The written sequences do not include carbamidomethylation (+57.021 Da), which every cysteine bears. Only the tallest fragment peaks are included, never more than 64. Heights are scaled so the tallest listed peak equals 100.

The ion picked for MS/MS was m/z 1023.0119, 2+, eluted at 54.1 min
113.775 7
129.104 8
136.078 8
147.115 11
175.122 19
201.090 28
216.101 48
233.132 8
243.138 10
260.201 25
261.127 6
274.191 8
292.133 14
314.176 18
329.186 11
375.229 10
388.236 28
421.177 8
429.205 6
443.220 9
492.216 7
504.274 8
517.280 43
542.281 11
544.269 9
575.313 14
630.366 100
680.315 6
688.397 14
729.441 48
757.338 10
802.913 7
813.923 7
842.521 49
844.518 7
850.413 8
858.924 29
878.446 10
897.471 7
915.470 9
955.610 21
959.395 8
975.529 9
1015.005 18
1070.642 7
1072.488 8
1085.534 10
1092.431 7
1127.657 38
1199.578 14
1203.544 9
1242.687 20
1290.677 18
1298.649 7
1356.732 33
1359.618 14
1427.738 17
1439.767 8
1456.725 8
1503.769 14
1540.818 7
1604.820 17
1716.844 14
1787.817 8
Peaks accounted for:
  175.122 y1
  542.281 y4
  897.471 y7
  1085.534 y9
  1199.578 y10
  1298.649 y11
  1456.725 y13
  1716.844 y15
  858.924 y15++
  915.470 y16++
  216.101 b2
  329.186 b3
  850.413 y15-NH3++
  136.078 Imm-Y
Ranked matches:
1. SQLPYGTVNGMNQLGFYR | 99%
Modifications: none
Formula: C91H137N25O27S
Monoisotopic mass: 2043.9836 Da
Error: +12.5 ppm
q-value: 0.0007
Measured neutral mass: 2044.009 Da
Residues the ladder does not order: S1-Q2, P4-Y5, G6-T7, G10-M11, N12-L14, G15-Y17

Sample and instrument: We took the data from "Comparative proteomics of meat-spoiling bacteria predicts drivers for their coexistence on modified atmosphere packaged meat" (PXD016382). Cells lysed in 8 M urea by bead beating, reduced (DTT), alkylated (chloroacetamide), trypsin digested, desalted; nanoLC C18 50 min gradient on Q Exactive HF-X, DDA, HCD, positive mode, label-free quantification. Conditions of this sample: material: bacterial cells; medium: meat simulation medium; time: exponential growth phase. Enzyme used for proteolysis: trypsin. Fragmentation was carried out by HCD, with Q Exactive HF-X as the instrument.